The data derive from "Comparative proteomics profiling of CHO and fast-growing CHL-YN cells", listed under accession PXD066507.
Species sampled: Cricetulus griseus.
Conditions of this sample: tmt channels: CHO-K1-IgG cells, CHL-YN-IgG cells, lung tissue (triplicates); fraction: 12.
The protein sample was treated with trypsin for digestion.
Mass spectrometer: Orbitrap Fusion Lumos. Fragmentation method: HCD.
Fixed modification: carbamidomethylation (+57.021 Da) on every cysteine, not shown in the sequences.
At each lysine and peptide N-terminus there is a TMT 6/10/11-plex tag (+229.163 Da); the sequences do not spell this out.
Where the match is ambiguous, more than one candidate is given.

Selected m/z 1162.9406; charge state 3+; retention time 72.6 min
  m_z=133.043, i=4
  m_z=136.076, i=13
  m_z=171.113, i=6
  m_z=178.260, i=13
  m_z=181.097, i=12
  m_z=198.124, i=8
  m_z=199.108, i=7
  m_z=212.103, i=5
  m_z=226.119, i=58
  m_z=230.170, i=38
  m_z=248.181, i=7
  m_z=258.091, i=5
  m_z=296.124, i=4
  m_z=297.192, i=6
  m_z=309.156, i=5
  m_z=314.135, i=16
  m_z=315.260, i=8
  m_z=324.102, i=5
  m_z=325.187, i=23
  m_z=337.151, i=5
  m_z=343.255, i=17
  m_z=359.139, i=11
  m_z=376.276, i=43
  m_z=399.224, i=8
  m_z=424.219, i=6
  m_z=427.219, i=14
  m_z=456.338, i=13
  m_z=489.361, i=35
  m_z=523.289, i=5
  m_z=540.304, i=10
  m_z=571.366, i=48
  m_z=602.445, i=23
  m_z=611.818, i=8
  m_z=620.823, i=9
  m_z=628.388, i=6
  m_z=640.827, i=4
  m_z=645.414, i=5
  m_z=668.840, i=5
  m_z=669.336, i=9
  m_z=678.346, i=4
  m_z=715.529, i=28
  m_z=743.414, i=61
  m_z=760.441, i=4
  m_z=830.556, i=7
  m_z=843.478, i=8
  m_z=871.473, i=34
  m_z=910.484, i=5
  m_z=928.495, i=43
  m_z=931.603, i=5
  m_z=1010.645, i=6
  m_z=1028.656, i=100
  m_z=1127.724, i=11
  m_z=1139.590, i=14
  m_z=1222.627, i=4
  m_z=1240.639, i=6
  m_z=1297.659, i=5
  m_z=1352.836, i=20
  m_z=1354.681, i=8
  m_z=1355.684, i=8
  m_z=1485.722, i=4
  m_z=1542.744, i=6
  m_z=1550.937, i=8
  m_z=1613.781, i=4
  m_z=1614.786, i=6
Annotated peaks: 376.276: y1, 489.361: y2, 602.445: y3, 715.529: y4, 830.556: y5, 931.603: y6, 1028.656: y7, 1127.724: y8, 1352.836: y10, 1550.937: y12, 343.255: b1, 456.338: b2, 571.366: b3, 628.388: b4, 743.414: b5, 871.473: b6, 928.495: b7, 1139.590: b9, 1240.639: b10, 1297.659: b11, 1354.681: b12, 1485.722: b13, 1542.744: b14, 1613.781: b15, 1010.645: y7-H2O, 910.484: b7-H2O, 1222.627: b10-H2O, 315.260: a1, 843.478: a6, 171.113: internal-PT-CO, 181.097: internal-PT-H2O, 198.124: internal-PQ-CO, 199.108: internal-PT, 212.103: internal-PN, 226.119: internal-PQ, 258.091: internal-CP, 296.124: internal-PTD-H2O, 314.135: internal-PTD, 324.102: internal-YC, 325.187: internal-PQV, 359.139: internal-CPT, 424.219: internal-PTPQ, 427.219: internal-PTDL, 523.289: internal-PTPQV, 540.304: internal-PTDLL, 133.043: immonium C(cam), 136.076: immonium Y, 230.170: intact tag, 1355.684: b12+i, 1614.786: b15+i
Top hit: LLDGDQGPNTGGMGAYCPTPQVPTDLLLK (0.99)
Modifications: only the fixed ones; Monoisotopic mass: 3485.7940 Da; Mass error: +1.7 ppm; Explained intensity: 90%; Bond coverage: 24 of 28; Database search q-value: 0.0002; Measured neutral mass: 3485.800 Da; Order not fixed by the main ion series: P8-N9, Y16-C17, P18-T19, P20-Q21